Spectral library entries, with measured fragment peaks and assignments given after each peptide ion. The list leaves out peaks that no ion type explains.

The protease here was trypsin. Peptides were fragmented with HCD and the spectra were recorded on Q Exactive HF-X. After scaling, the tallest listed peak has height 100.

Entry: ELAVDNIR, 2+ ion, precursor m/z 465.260
Mz 102.06; RelativeIntensity 5; ann a1 / Mz 143.12; RelativeIntensity 24; ann int(AV-CO) / Mz 171.11; RelativeIntensity 9; ann int(AV) / Mz 175.12; RelativeIntensity 13; ann y1 / Mz 187.11; RelativeIntensity 9; ann int(VD-CO) / Mz 215.11; RelativeIntensity 10; ann int(VD) / Mz 215.14; RelativeIntensity 65; ann a2 / Mz 225.13; RelativeIntensity 11; ann b2-H2O
Mz 243.14; RelativeIntensity 15; ann b2 / Mz 296.17; RelativeIntensity 9; ann b3-H2O / Mz 314.17; RelativeIntensity 5; ann b3 / Mz 402.25; RelativeIntensity 31; ann y3 / Mz 500.25; RelativeIntensity 5; ann y4-NH3 / Mz 517.28; RelativeIntensity 100; ann y4 / Mz 616.35; RelativeIntensity 49; ann y5 / Mz 687.39; RelativeIntensity 83; ann y6
Confidence: very strong, 99%

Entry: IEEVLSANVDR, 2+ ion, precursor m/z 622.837
Mz 102.06; RelativeIntensity 7; ann immonium E / Mz 175.12; RelativeIntensity 29; ann y1 / Mz 183.11; RelativeIntensity 6; ann int(LS-H2O) / Mz 201.13; RelativeIntensity 12; ann int(LS) / Mz 215.14; RelativeIntensity 66; ann a2 / Mz 229.12; RelativeIntensity 9; ann int(EV) / Mz 243.14; RelativeIntensity 88; ann b2 / Mz 259.10; RelativeIntensity 15; ann int(EE)
Mz 290.15; RelativeIntensity 5; ann y2 / Mz 340.15; RelativeIntensity 7; ann int(EEV-H2O) / Mz 358.17; RelativeIntensity 17; ann int(EEV) / Mz 372.18; RelativeIntensity 65; ann b3 / Mz 443.26; RelativeIntensity 10; ann a4 / Mz 471.25; RelativeIntensity 20; ann b4 / Mz 503.26; RelativeIntensity 13; ann y4 / Mz 574.30; RelativeIntensity 27; ann y5
Mz 661.33; RelativeIntensity 100; ann y6 / Mz 774.42; RelativeIntensity 98; ann y7 / Mz 873.49; RelativeIntensity 40; ann y8 / Mz 984.52; RelativeIntensity 6; ann y9-H2O / Mz 1002.53; RelativeIntensity 67; ann y9 / Mz 1131.58; RelativeIntensity 15; ann y10
Confidence: very strong, 99%

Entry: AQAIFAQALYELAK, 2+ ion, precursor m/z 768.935
Mz 120.08; RelativeIntensity 14; ann immonium F / Mz 129.10; RelativeIntensity 8; ann y1-H2O / Mz 136.08; RelativeIntensity 6; ann immonium Y / Mz 147.12; RelativeIntensity 7; ann y1 / Mz 157.14; RelativeIntensity 7; ann int(AI-CO) / Mz 183.08; RelativeIntensity 17; ann b2-NH3 / Mz 185.13; RelativeIntensity 7; ann int(AI) / Mz 200.11; RelativeIntensity 80; ann b2
Mz 201.13; RelativeIntensity 6; ann y2-NH3 / Mz 218.15; RelativeIntensity 7; ann y2 / Mz 254.12; RelativeIntensity 5; ann b3-NH3 / Mz 271.14; RelativeIntensity 100; ann b3 / Mz 347.18; RelativeIntensity 5; ann int(FAQ) / Mz 356.23; RelativeIntensity 10; ann a4 / Mz 384.23; RelativeIntensity 13; ann b4 / Mz 418.21; RelativeIntensity 10; ann int(FAQA)
Mz 460.28; RelativeIntensity 9; ann y4 / Mz 531.30; RelativeIntensity 7; ann b5 / Mz 623.35; RelativeIntensity 13; ann y5 / Mz 736.43; RelativeIntensity 8; ann y6 / Mz 807.47; RelativeIntensity 14; ann y7 / Mz 935.53; RelativeIntensity 13; ann y8 / Mz 1006.57; RelativeIntensity 29; ann y9 / Mz 1153.64; RelativeIntensity 50; ann y10
Mz 1266.73; RelativeIntensity 15; ann y11 / Mz 1337.76; RelativeIntensity 19; ann y12
Confidence: very strong, 99%

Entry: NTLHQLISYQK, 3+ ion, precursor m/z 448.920
Mz 101.07; RelativeIntensity 9; ann immonium Q / Mz 110.07; RelativeIntensity 14; ann immonium H / Mz 129.10; RelativeIntensity 21; ann y1-H2O / Mz 130.09; RelativeIntensity 5; ann y1-NH3 / Mz 136.08; RelativeIntensity 100; ann immonium Y / Mz 147.11; RelativeIntensity 12; ann y1 / Mz 258.15; RelativeIntensity 9; ann y2-NH3 / Mz 275.17; RelativeIntensity 6; ann y2
Mz 438.24; RelativeIntensity 5; ann y3 / Mz 508.78; RelativeIntensity 6; ann y8++ / Mz 525.27; RelativeIntensity 27; ann y4 / Mz 591.30; RelativeIntensity 12; ann b10-NH3++ / Mz 638.36; RelativeIntensity 10; ann y5
Confidence: very strong, 99%

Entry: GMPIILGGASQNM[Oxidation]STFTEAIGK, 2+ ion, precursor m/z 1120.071
Mz 129.10; RelativeIntensity 20; ann y1-H2O / Mz 147.11; RelativeIntensity 16; ann y1 / Mz 183.15; RelativeIntensity 67; ann int(PI-CO) / Mz 204.14; RelativeIntensity 86; ann y2 / Mz 211.15; RelativeIntensity 71; ann int(PI) / Mz 286.13; RelativeIntensity 53; ann b3 / Mz 317.22; RelativeIntensity 39; ann y3 / Mz 324.23; RelativeIntensity 84; ann int(PII)
Mz 371.22; RelativeIntensity 31; ann a4 / Mz 388.26; RelativeIntensity 43; ann y4 / Mz 399.21; RelativeIntensity 83; ann b4 / Mz 437.32; RelativeIntensity 24; ann int(PIIL) / Mz 484.30; RelativeIntensity 33; ann a5 / Mz 494.34; RelativeIntensity 35; ann int(PIILG) / Mz 512.30; RelativeIntensity 100; ann b5 / Mz 517.30; RelativeIntensity 20; ann y5
Mz 597.39; RelativeIntensity 17; ann a6 / Mz 618.35; RelativeIntensity 29; ann y6 / Mz 625.38; RelativeIntensity 41; ann b6 / Mz 682.40; RelativeIntensity 15; ann b7 / Mz 765.43; RelativeIntensity 19; ann y7 / Mz 810.46; RelativeIntensity 16; ann b9 / Mz 953.50; RelativeIntensity 21; ann y9 / Mz 1026.04; RelativeIntensity 44; ann y20++
Mz 1214.58; RelativeIntensity 25; ann y11 / Mz 1365.68; RelativeIntensity 15; ann y13-CH4SO / Mz 1429.68; RelativeIntensity 40; ann y13 / Mz 1550.76; RelativeIntensity 29; ann y16-CH4SO / Mz 1557.74; RelativeIntensity 35; ann y15 / Mz 1614.76; RelativeIntensity 86; ann y16 / Mz 1727.85; RelativeIntensity 39; ann y17
Confidence: very strong, 99%